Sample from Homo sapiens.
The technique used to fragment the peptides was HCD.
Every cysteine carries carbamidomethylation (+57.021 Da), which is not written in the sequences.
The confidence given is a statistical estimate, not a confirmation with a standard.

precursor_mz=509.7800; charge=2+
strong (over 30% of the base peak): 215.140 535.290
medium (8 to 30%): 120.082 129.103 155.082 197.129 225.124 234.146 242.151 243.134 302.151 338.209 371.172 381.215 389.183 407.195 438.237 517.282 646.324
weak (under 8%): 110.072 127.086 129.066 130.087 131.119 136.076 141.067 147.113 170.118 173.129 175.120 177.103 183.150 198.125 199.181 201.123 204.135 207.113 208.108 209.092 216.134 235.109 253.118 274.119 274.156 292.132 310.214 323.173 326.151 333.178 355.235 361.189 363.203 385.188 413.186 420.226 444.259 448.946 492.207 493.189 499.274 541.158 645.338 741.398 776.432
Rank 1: ELLQPGFSK
Confidence in the match: 90%
Modified residues: none
Chemical formula: C47H75N11O14
Bond coverage: 6 of 8
Protein match: TNF receptor-associated factor 2 (TRAF2, Q12933)
Location: 13-21
Measured neutral mass: 1017.545 Da
Peaks accounted for:
535.290	y5
215.140	a2
646.324	y6-NH3
517.282	y5-H2O
242.151	internal LQ
234.146	y2
338.209	b3-H2O
302.151	internal PGF
155.082	internal PG
389.183	internal PGFS
243.134	b2
120.082	imm F
438.237	y4
129.103	y1-H2O
225.124	b2-H2O
381.215	y3
645.338	y6-H2O
776.432	y7
216.134	y2-H2O
147.113	y1
130.087	y1-NH3
355.235	internal LLQ
323.173	y6-H2O++
292.132	internal GFS
235.109	internal FS
274.119	internal GFS-H2O
363.203	y3-H2O
127.086	internal PG-CO
420.226	y4-H2O
207.113	internal FS-CO